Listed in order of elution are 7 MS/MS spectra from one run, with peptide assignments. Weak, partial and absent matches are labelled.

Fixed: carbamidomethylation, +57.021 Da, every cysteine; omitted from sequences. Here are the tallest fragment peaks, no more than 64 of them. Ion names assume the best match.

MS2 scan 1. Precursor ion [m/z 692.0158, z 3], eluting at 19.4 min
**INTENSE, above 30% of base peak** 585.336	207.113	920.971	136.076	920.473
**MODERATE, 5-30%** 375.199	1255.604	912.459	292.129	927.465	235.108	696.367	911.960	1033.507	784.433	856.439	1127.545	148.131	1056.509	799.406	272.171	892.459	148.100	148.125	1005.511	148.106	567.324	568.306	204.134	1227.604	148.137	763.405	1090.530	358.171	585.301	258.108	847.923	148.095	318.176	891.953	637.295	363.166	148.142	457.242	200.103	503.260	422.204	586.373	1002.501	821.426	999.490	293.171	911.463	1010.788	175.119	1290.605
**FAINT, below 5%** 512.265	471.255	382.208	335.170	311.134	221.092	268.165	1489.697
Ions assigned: none made
Interpretation: no reliable match

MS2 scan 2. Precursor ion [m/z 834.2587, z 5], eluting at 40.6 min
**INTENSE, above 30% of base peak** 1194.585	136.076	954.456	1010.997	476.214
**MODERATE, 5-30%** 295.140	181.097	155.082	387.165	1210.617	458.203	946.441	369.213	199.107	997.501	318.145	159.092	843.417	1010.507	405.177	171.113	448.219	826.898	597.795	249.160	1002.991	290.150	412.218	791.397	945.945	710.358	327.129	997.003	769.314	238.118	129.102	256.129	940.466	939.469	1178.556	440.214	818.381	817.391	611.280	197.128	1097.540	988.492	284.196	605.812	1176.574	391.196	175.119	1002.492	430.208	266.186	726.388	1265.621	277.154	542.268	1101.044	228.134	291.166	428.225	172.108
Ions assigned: none made
Interpretation: no peptide assigned

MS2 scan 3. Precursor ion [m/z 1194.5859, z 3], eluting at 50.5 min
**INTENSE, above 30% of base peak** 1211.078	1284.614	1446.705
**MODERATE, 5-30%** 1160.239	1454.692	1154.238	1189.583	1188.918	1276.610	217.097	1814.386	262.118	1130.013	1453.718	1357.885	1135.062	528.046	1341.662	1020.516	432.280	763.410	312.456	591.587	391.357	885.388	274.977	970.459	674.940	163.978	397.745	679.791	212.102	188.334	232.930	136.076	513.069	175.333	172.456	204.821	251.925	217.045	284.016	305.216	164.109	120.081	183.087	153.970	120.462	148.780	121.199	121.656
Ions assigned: none made
Interpretation: no confident match

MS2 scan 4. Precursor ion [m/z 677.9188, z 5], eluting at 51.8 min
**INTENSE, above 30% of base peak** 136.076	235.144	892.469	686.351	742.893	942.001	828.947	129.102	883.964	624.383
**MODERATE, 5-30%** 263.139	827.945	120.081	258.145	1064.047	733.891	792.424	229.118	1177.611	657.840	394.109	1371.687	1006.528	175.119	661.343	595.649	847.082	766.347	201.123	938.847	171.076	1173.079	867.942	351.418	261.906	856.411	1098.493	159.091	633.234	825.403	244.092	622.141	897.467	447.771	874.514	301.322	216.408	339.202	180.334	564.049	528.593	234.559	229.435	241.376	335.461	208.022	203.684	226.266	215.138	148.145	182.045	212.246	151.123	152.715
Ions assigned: 136.076 Imm-Y | 235.144 a2+ | 892.469 y17++ | 686.351 y13++ | 742.893 y14++ | 942.001 y18++ | 129.102 y1-H2O+ | 624.383 y6+ | 263.139 b2+ | 827.945 y16++ | 258.145 int SGL | 733.891 y14-H2O++ | 792.424 y15++ | 229.118 int EV | 1177.611 y11+ | 657.840 y12++ | 394.109 int DMM(ox) | 1371.687 y13+ | 1006.528 y19++ | 766.347 b7+ | 201.123 int EV-CO | 244.092 int NE
Interpretation: VYSGLMDMM(ox)TDNEVEAVIGHEMGHVALGHVK
Confidence: 45%
Alternative assignments: VYSGLMDM(ox)MTDNEVEAVIGHEMGHVALGHVK (30%); VYSGLM(ox)DMMTDNEVEAVIGHEMGHVALGHVK (15%)
The fragments leave the site open.

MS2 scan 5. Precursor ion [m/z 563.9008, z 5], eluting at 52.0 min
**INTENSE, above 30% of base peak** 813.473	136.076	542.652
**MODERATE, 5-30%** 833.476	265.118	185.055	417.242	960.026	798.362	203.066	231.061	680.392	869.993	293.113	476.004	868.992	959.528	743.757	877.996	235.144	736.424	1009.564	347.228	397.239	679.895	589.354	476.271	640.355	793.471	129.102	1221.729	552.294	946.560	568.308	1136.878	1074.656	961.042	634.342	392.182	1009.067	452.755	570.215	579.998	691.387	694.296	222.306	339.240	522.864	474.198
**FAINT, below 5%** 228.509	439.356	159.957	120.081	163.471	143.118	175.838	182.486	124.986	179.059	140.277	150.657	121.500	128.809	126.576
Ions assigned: 813.473 y14++ | 136.076 Imm-Y | 542.652 y14+++ | 833.476 y7+ | 265.118 int YE-CO | 417.242 y7++ | 960.026 y16++ 13C | 798.362 b7+ | 203.066 a2+ | 231.061 b2+ | 680.392 int PGLHFK | 293.113 int YE | 868.992 y15-H2O++ | 959.528 y16++ | 877.996 y15++ | 736.424 y6+ | 1009.564 y17++ 13C | 347.228 y3+ | 679.895 y11++ | 589.354 y5+ | 476.271 y4+ | 129.102 y1-H2O+ | 1221.729 y10+ | 552.294 int PGLHF | 946.560 y8+ | 1074.656 y9+ | 392.182 int VYE | 1009.067 y17++ | 570.215 b5-H2O+ | 339.240 int KPL | 120.081 Imm-F
Interpretation: DDDNKPLVYEPGLHFKIPFIETVK as its M+1 isotope
Confidence: 90%
Alternative assignments: none close

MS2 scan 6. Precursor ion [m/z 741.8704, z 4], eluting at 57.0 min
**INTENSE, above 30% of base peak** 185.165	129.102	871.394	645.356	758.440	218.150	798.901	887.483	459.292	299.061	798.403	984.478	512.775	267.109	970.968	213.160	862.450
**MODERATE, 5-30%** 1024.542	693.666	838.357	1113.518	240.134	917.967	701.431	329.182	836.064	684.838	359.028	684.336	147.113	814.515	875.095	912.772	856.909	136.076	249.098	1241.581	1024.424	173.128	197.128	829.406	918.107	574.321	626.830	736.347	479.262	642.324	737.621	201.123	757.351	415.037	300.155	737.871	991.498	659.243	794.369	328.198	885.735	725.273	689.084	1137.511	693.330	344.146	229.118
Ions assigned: none made
Interpretation: no reliable match

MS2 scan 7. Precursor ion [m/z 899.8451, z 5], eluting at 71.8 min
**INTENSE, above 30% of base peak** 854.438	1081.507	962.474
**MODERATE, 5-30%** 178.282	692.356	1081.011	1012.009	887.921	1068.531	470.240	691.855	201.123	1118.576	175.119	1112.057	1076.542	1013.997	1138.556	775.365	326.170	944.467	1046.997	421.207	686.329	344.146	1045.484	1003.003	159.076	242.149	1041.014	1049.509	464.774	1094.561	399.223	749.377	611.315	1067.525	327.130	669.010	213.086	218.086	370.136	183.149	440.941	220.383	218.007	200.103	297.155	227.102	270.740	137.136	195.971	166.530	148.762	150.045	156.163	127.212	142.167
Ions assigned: 854.438 y14++ | 1081.507 b20++ 13C | 962.474 y16++ | 692.356 y11++ 13C | 1081.011 b20++ | 1012.009 y17++ | 887.921 b16++ | 1068.531 b10-H2O+ | 470.240 b9++ | 691.855 y11++ | 201.123 int LS | 175.119 y1+ | 775.365 b14++ | 326.170 int DPI | 944.467 b17++ | 686.329 b6+ | 1045.484 b19++ | 1003.003 y17-H2O++ | 159.076 int GT | 242.149 int QL | 1067.525 y18-NH3++ | 213.086 int DP | 200.103 int AQ
Interpretation: RPLGDM(ox)PGVFNPHDPQLSDALAQVTDPIDIVFCCLGTTRR
Confidence: 90%
Alternative assignments: none close

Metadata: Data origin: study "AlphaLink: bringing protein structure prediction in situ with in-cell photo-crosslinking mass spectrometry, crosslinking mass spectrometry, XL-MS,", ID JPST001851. The material is from Escherichia coli. Escherichia coli K12 cells were grown with the photo-reactive amino acid photo-leucine and UV crosslinked in vivo; the membrane fraction was digested and crosslinked peptides enriched by strong cation exchange and size-exclusion chromatography. The crosslinks serve as distance restraints for AlphaLink, a modified AlphaFold2 that integrates experimental contacts into structure prediction. Sample details: run type: fraction series; strain: K12; material: cells; treatment: photo-leucine labelling and in-cell UV crosslinking; dose: 0.75 mM photo-leucine; time: 22 h growth; medium: M9 minimal medium with 0.2% glucose; extract: membrane fraction, crosslinked peptides enriched by SCX and SEC; fraction: SCX20_SEC6. The digest was prepared with trypsin. Instrument used: Orbitrap Fusion Lumos.